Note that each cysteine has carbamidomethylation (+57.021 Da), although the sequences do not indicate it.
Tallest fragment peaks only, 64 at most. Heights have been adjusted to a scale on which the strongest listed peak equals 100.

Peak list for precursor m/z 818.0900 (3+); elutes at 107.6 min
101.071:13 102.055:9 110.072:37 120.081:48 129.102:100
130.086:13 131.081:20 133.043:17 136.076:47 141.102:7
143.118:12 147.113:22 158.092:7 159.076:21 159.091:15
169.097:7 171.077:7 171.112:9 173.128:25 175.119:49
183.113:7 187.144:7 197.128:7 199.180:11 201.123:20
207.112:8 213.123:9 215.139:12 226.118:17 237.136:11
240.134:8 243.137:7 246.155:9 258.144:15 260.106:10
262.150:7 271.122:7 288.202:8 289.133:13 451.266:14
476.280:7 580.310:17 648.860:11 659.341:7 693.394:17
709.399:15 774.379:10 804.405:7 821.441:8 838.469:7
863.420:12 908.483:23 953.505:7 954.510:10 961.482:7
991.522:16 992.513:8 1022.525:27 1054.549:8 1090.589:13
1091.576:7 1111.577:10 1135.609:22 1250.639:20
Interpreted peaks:
Imm-Q: 101.071
Imm-E: 102.055
a(2): 131.081
Imm-C(cam): 133.043
Imm-Y: 136.076
y(1)-NH3: 158.092
b(2): 159.076
y(1): 175.119
b(3)-H2O: 240.134
b(3): 258.144
y(2): 288.202
y(3): 451.266
y(4): 580.310
y(5): 693.394
b(7): 774.379
y(7): 908.483
y(8): 1022.525
y(9): 1135.609
y(10): 1250.639
Peptide candidates: {"SAVCKLDSVNKDLNSQLEYLR": "confident, 99%"}
PTMs: only the fixed ones
Calculated monoisotopic mass: 2451.2428 Da
Mass error: +2.2 ppm
Share of listed intensity explained: 37%
Protein match: Structural maintenance of chromosomes flexible hinge domain-containing protein 1 (SMCHD1, A6NHR9)
Taxon: Homo sapiens

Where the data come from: The sample analysed here came from Homo sapiens. Experimental condition: material: peripheral blood mononuclear cells; treatment: inflammatory stimulation; extract: nuclear proteins; method: Q Exactive LC-MS/MS. Protein digestion was performed with trypsin. Method used for fragmentation: HCD.